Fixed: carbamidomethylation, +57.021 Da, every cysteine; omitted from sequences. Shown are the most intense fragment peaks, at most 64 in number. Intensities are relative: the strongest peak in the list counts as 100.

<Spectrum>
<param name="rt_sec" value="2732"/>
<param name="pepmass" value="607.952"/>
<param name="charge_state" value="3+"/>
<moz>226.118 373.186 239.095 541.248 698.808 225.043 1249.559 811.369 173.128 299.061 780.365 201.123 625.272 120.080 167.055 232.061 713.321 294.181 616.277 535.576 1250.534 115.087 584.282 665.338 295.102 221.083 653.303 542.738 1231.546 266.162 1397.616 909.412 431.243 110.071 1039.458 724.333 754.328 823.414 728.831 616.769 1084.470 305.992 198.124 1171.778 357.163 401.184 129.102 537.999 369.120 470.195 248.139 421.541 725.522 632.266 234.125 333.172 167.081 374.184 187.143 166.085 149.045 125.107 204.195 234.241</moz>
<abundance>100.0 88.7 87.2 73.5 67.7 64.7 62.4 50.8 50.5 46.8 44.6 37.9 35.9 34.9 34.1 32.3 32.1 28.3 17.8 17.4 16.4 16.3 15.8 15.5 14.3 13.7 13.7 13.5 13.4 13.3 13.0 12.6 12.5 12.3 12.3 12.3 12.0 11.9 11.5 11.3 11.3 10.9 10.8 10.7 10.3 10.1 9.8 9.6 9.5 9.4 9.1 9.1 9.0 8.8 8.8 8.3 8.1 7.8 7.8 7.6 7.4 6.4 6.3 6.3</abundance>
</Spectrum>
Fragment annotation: 166.085 -> y1 +F | 294.181 -> y2 +K | 431.243 -> y3 +H | 665.338 -> y5 +SF | 333.172 -> y5++ | 780.365 -> y6 +D | 909.412 -> y7 +E | 1249.559 -> y10 +PNE | 625.272 -> y10++ | 698.808 -> y11++ +F | 811.369 -> y13++ +PQ | 541.248 -> y13+++ | 201.123 -> b2 +LS | 1231.546 -> y10-H2O | 616.277 -> y10-H2O++ | 616.769 -> y10-NH3++ | 754.328 -> y12-NH3++ | 173.128 -> a2 | 373.186 -> int. PQF | 584.282 -> int. PQFPN | 713.321 -> int. PQFPNE | 110.071 -> Imm-H | 120.080 -> Imm-F
Candidate peptides: {"LSPQFPNEEDSFHKF": "99%"}
PTMs: none
Molecular formula: C84H116N20O26
Bonds covered: 9 of 14
Protein: Translation initiation factor eIF2B subunit beta (EIF2B2, P49770)
Position in protein: 274-288
Organism: Homo sapiens
Order not fixed by the main ion series: L1-S2, P3-Q4, P6-E8, S11-F12

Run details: Source species: Homo sapiens. Ions fragmented via HCD.